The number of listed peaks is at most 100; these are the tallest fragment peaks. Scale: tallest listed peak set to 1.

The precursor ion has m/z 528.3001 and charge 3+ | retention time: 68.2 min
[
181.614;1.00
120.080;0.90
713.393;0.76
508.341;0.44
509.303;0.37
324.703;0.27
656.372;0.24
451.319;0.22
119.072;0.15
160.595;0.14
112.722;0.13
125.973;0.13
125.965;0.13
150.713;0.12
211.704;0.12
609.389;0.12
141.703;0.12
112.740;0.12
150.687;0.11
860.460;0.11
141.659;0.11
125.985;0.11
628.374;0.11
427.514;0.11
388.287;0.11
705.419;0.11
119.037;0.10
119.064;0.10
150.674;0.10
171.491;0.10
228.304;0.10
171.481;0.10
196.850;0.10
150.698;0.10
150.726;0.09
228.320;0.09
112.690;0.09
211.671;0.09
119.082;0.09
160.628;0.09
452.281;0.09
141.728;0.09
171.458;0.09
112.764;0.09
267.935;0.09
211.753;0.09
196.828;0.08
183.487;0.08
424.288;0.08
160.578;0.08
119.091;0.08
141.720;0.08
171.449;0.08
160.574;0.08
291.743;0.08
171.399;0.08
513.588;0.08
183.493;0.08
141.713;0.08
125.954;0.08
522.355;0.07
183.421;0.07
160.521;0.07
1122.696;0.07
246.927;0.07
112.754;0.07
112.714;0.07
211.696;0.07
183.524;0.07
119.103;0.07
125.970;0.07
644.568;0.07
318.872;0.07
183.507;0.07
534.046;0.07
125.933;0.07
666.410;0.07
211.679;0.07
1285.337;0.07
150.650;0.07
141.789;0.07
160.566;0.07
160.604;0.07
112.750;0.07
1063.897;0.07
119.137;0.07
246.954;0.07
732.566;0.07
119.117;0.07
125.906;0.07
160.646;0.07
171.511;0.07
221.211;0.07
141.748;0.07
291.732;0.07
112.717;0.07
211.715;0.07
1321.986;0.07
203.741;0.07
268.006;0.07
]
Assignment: [TMTpro]-FGFGFGGTGK[TMTpro]
Conf.: very high, 99%
Elemental formula: C63[13C]14H113N13[15N]4O18
Calculated monoisotopic mass: 1581.8801 Da
Precursor mass error: -1.0 ppm
Matched intensity: 32%
Bonds covered: 9 of 9
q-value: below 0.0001
Protein match: ATP-dependent RNA helicase DDX1 (DDX1, Q92499)
Position in protein: 163-172
Species: Homo sapiens
Neutral mass: 1581.878 Da
Matched peaks: y1 451.319, y2 508.341, y3 609.389, y4 666.410, b1 452.281, b2 509.303, b3 656.372, b4 713.393, b5 860.460, y4-H2O 2+ 324.703, y5-H2O 705.419, a1 424.288, a3 628.374, imm(F) 120.080

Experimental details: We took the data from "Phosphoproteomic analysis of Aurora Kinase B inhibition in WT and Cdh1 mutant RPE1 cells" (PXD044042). Sample organism: Homo sapiens. Sample details: strain: RPE1; material: cells; tmt mix: wild type and Cdh1 mutant, barasertib and untreated. The digestion used trypsin. Instrument and fragmentation method: Orbitrap Eclipse, HCD.